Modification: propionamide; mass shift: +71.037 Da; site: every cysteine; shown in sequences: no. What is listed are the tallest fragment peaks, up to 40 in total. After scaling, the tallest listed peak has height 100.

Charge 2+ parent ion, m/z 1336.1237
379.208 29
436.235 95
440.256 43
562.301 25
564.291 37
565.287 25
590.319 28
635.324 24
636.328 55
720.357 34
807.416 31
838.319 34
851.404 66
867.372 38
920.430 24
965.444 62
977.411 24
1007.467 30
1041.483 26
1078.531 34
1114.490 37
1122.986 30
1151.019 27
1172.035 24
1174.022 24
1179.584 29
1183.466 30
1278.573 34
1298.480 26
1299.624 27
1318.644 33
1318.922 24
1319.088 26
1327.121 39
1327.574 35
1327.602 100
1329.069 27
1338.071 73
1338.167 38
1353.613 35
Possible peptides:
1) DLVVYENSSNPVCTLNDTAQFNR isolated at M+1, 0.55
2) DLVVYENSSN[Deamidated]PVCTLNDTAQFNR, 0.30
The 1 Da shift has two readings: isotope or deamidation.
Source protein: NF-kappa-B-repressing factor (NKRF, O15226)
Position in protein: 441-463
Organism: Homo sapiens
Ion assignments for the leading candidate: y3+ at 436.24; y4+ at 564.29; y5+ at 635.32; y7+ at 851.40; y8+ at 965.44; y9+ at 1078.53; y10+ at 1179.58; y11+ at 1353.61; y20++ at 1172.04; b5+ at 590.32; b8+ at 920.43; b9+ at 1007.47; b12-H2O+ at 1299.62; p-NH3++ at 1327.12; y5+ M+1 at 636.33

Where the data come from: Sample from Homo sapiens. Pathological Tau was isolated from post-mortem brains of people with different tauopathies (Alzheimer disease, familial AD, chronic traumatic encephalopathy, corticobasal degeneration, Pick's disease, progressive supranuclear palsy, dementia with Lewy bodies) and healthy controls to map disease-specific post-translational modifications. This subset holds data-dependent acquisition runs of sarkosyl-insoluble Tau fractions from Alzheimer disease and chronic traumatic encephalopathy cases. Digestion of the proteins employed trypsin. The data come from timsTOF Pro.